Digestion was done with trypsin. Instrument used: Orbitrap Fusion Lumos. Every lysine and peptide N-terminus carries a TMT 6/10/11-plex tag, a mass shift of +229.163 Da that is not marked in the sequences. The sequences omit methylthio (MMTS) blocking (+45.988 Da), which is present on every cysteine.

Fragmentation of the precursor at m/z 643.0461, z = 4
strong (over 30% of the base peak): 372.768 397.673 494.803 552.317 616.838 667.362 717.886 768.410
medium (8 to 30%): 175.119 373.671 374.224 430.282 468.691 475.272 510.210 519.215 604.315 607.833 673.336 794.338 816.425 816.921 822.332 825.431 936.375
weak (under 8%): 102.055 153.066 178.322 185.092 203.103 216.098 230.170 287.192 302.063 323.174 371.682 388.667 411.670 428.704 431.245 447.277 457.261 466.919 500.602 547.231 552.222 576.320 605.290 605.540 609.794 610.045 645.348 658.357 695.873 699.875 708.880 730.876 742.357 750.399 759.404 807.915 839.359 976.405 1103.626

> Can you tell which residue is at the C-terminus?
The residue is arginine (R).

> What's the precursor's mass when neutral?
The neutral mass is 2568.155 Da, from (m/z − 1.00728) × 4.

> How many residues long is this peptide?
Peptide length = 18 residues.

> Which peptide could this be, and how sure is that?
GSTES[Phospho]CNTTTEDEDLKVR (very strong, 99%)

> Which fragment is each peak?
imm. E 102.055 | y1 175.119 | TT-H2O internal 185.092 | TT internal 203.103 | NT internal 216.098 | cleaved tag 230.170 | b1 287.192 | y4²⁺ 372.768 | b2 374.224 | y5²⁺ 430.282 | a3 447.277 | b3-H2O 457.261 | b3 475.272 | y6²⁺ 494.803 | y7²⁺ 552.317 | a4 576.320 | b4 604.315 | y8-H2O²⁺ 607.833 | y8²⁺ 616.838 | y9-H2O²⁺ 658.357 | y9²⁺ 667.362 | b5-H3PO4 673.336 | y10-H2O²⁺ 708.880 | y10²⁺ 717.886 | y11-H2O²⁺ 759.404 | y11²⁺ 768.410 | y12-H2O²⁺ 816.425 | y12-NH3²⁺ 816.921 | b6-H3PO4 822.332 | y12²⁺ 825.431 | b7-H3PO4 936.375 | y7 1103.626

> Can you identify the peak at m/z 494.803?
The signal at m/z 494.803 corresponds to y6²⁺, namely the last 6 residues (EDLKVR), charge 2+.

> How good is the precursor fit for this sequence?
Referenced to the computed m/z of 643.0445, the error is +2.4 ppm.